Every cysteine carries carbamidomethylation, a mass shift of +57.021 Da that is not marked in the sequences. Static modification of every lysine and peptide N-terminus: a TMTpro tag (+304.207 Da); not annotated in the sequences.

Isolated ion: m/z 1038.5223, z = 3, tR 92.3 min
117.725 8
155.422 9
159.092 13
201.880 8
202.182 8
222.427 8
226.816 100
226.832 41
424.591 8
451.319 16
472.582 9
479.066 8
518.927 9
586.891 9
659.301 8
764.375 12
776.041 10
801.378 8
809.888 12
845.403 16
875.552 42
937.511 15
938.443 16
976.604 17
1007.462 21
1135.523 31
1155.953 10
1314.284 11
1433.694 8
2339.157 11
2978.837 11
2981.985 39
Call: EGDGTAGDQPSLWAWMMTPEVVK
How sure: high, 90%
Molecular formula: C126[13C]14H215N29[15N]4O42S2; Share of listed intensity explained: 28%; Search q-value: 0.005; Source protein: Shikimate synthase (aroK, Q6MHP6); Location: 357-379; Species: Bdellovibrio bacteriovorus
Fragment annotation:
ion	m/z
y5	875.552
b9	1135.523
b8	1007.462
y6	976.604
y1	451.319
imm. W	159.092
b5	764.375

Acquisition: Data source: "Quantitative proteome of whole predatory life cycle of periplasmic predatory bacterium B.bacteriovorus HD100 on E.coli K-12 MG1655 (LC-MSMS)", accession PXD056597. The sample was sourced from Bdellovibrio bacteriovorus HD100. Recorded for this sample: strain: HD100 and K-12 MG1655; material: cell pellet; genotype: wild type; medium: Ca/HEPES buffer. Digestion enzyme: trypsin. The mass spectrometer was Orbitrap Fusion Lumos.